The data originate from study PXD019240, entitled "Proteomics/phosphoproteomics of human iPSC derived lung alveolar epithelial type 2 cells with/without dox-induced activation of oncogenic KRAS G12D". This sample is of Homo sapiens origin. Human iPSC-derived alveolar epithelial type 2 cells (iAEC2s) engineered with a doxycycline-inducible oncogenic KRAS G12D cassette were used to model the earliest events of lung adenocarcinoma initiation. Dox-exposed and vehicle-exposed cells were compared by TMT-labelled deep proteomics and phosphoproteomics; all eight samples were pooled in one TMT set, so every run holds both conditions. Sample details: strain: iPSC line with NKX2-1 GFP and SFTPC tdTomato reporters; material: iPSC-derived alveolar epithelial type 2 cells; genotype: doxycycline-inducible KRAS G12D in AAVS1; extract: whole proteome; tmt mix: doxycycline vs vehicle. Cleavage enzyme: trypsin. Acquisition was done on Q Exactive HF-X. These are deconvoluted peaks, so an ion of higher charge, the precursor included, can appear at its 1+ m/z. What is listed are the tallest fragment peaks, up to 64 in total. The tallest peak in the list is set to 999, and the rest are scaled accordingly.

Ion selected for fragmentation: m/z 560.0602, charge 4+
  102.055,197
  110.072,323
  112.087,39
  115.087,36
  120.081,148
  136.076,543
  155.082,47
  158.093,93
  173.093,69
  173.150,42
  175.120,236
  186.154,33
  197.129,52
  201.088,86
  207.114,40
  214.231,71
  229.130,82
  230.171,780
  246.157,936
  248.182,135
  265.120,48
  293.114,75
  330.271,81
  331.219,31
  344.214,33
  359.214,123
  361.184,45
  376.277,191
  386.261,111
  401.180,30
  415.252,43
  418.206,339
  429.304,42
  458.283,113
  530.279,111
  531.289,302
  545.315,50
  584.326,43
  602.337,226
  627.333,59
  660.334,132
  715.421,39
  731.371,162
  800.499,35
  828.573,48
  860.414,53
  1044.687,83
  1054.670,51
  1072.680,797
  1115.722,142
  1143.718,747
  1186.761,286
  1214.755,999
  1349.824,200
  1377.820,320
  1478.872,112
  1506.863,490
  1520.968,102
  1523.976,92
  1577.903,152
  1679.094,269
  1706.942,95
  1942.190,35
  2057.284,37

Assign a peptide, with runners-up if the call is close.
[TMT6plex]-EVSGIK[TMT6plex]AAYEAELGDAR 99%

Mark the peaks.
1214.76 (b8), 246.16 (y2), 1072.68 (b6), 230.17 (tag ion), 1143.72 (b7), 136.08 (Imm-Y), 1506.86 (b10), 418.21 (y4), 1377.82 (b9), 531.29 (y5), 1186.76 (a8), 175.12 (y1), 602.34 (b4), 1349.82 (a9), 102.06 (Imm-E), 731.37 (y7), 1577.90 (b11), 1115.72 (a7), 660.33 (y6), 359.21 (b1), 458.28 (b2), 1478.87 (a10), 1706.94 (b12), 158.09 (y1-NH3), 201.09 (EA internal), 1044.69 (a6), 229.13 (y2-NH3), 293.11 (YE internal), 173.09 (EA-CO internal), 860.41 (y8), 1054.67 (b6-H2O), 545.32 (b3), 265.12 (YE-CO internal), 361.18 (y3), 584.33 (b4-H2O), 429.30 (K[TMT6plex]A internal), 112.09 (Imm-R-NH3), 715.42 (b5), 331.22 (a1), 401.18 (y4-NH3)